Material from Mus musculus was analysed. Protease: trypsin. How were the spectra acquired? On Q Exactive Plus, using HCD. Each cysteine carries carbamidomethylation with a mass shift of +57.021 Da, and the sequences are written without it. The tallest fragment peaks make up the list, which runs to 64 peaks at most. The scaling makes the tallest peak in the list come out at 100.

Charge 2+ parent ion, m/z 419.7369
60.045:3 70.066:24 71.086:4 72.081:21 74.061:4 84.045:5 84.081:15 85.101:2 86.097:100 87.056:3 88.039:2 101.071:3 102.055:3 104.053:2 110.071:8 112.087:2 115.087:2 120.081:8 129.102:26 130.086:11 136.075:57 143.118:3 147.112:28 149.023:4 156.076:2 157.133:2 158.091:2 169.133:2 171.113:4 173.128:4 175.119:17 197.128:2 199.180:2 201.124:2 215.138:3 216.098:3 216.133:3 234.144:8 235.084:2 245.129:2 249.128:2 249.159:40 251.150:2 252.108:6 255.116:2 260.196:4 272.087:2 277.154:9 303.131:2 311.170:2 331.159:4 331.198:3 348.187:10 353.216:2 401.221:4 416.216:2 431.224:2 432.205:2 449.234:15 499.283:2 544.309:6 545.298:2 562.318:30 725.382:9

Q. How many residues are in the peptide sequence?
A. A total of 7 residues.

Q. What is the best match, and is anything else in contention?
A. LYLTNSK (99%)

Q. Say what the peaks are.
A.
immonium S: 60.045
immonium T: 74.061
immonium K-NH3: 84.081
immonium L/I: 86.097
immonium N: 87.056
y1-H2O: 129.102
y1-NH3: 130.086
immonium Y: 136.075
y1: 147.112
int LT-H2O: 197.128
int LT: 215.138
int TN: 216.098
y2-H2O: 216.133
y2: 234.144
a2: 249.159
b2: 277.154
int TNS: 303.131
y3-NH3: 331.159
y3: 348.187
int LTNS: 416.216
y4-H2O: 431.224
y4-NH3: 432.205
y4: 449.234
y5-H2O: 544.309
y5: 562.318
y6: 725.382

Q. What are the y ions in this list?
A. y1, y2, y3, y4, y5 and y6.

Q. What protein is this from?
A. AP-3 complex subunit beta-1 (Ap3b1, Q9Z1T1), residues 544 to 550 (shared; other genes: 1).